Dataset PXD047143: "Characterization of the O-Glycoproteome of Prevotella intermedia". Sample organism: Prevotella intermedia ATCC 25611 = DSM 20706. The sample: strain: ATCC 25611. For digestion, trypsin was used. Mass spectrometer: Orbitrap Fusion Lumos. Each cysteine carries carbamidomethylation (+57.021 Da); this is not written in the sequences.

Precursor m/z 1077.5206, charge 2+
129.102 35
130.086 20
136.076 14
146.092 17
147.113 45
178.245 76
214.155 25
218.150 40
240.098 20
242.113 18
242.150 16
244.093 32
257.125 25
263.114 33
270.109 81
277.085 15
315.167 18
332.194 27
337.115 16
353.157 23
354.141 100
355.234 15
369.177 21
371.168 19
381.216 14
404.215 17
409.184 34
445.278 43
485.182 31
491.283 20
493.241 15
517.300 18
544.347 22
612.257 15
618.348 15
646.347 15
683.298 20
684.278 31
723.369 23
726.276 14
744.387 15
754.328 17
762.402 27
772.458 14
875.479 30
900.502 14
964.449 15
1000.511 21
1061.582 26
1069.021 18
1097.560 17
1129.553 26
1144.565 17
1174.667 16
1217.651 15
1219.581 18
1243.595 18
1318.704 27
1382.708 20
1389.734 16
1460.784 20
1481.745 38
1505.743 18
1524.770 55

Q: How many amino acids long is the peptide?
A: 19 residues.

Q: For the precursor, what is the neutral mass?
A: 2153.027 Da, obtained as 2 × (m/z − 1.00728).

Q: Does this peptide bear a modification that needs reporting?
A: Modified: yes (oxidation on M11).

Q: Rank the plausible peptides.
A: QQNMQAASTFM(ox)QDLVLNAK (prob. 0.99)

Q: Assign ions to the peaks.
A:
129.10  y1-H2O
130.09  y1-NH3
147.11  y1
218.15  y2
240.10  b2-NH3
257.13  b2
315.17  y3-NH3
332.19  y3
353.16  b3-H2O
354.14  b3-NH3
371.17  b3
445.28  y4
485.18  b4-NH3
544.35  y5
612.26  b5-H2O
683.30  b6-H2O
684.28  b6-NH3
754.33  b7-H2O
772.46  y7
1318.70  y12-CH4SO
1382.71  y12
1389.73  y13-CH4SO
1460.78  y14-CH4SO
1524.77  y14

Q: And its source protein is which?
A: Peptidylprolyl isomerase (CUC04_10135, A0A2G9ID54), residues 688 to 706 (shared; other genes: 12).

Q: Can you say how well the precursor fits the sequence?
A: Computed m/z 1077.5195, giving +1.0 ppm error.

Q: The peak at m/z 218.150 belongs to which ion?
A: For m/z 218.150, the assignment is y2: the last 2 residues (AK), charge 1+.

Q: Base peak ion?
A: The peak at m/z 354.141 comes from b3-NH3, that is, the first 3 residues (QQN), charge 1+ after loss of ammonia.